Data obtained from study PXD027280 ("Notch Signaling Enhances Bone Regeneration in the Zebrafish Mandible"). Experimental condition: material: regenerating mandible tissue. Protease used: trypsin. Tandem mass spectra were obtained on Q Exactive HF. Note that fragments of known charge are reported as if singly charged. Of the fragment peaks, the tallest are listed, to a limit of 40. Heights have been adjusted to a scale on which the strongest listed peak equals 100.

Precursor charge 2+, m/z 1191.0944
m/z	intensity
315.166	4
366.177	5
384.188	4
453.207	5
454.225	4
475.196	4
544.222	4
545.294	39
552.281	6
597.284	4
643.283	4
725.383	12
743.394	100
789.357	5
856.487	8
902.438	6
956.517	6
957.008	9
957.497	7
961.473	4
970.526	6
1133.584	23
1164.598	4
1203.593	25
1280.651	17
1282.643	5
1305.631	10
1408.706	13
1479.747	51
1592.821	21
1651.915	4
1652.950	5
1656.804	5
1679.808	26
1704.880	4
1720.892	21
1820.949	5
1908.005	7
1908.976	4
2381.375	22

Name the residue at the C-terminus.
K, that is, lysine.

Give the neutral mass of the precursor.
Mass (neutral) 2380.174 Da, computed as (m/z − 1.00728) × 2.

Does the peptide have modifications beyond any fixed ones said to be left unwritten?
Yes. To be listed: carbamidomethylation on C4.

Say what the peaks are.
545.294 [y5], 743.394 [y7 +PT], 856.487 [y8 +I], 970.526 [y9 +N], 1133.584 [y10 +Y], 1280.651 [y11 +F], 1408.706 [y12 +Q], 1479.747 [y13 +A], 1592.821 [y14 +I], 1720.892 [y15 +Q], 475.196 [b5], 789.357 [b8 +SVQ], 902.438 [b9 +I], 725.383 [y7-H2O], 544.222 [b6-H2O], 643.283 [b7-H2O], 315.166 [internal SVQ], 597.284 [internal PTPTEA]

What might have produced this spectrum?
GSAC[+57.0215]VSVQIAQFYNIPTPTEAK - 98%

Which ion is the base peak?
The peak at m/z 743.394 is assigned to y7, which represents the last 7 residues (PTPTEAK), charge 1+.

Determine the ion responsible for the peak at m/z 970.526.
The ion observed at m/z 970.526 is y9. It represents the last 9 residues (NIPTPTEAK), charge 1+.

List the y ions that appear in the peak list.
y5, y7, y8, y9, y10, y11, y12, y13, y14 and y15.